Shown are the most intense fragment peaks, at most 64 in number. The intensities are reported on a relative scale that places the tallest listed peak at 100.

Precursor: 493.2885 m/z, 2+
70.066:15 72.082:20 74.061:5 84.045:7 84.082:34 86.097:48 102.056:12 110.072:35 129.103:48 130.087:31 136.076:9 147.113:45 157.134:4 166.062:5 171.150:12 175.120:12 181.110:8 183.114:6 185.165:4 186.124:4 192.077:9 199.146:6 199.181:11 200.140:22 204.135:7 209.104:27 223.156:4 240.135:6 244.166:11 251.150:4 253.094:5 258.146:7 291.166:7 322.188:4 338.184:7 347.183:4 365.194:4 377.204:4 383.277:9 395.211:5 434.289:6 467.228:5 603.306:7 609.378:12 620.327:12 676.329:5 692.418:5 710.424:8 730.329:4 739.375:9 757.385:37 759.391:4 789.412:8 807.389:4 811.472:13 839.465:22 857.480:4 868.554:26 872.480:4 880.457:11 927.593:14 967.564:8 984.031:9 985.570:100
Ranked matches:
  LLRPETEK (secure, 99%)
Mods: none
Molecular formula: C43H76N12O14
Theoretical neutral mass: 984.5604 Da
Precursor error: +2.1 ppm
Intensity explained: 52%
Backbone bonds with an ion: 6 of 7
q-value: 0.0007
Order taken from the database: P4-E5
Peak labels: 70.066 = Imm-P; 74.061 = Imm-T; 84.045 = Imm-E-H2O; 84.082 = Imm-K-NH3; 86.097 = Imm-L/I; 102.056 = Imm-E; 129.103 = y1-H2O; 130.087 = y1-NH3; 147.113 = y1; 199.181 = a2; 258.146 = y2-H2O; 377.204 = y3; 383.277 = b3; 603.306 = y5; 609.378 = b5; 692.418 = b6-H2O; 710.424 = b6; 759.391 = y6; 811.472 = a7; 839.465 = b7; 872.480 = y7; 985.570 = precursor

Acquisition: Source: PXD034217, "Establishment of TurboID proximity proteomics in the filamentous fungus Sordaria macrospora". Species of origin: Sordaria macrospora. Conditions of this sample: material: mycelium; medium: Sordaria Westergaard's medium with 50 nM biotin and 40 mg/L arginine; time: 4 days growth; treatment: biotin boost 10 µM, 30 min; extract: biotin affinity purification (Strep-Tactin). For digestion, trypsin was used. Instrument: Q Exactive HF. The peak lists were processed by MaxQuant, which moves fragments of known charge to their 1+ m/z.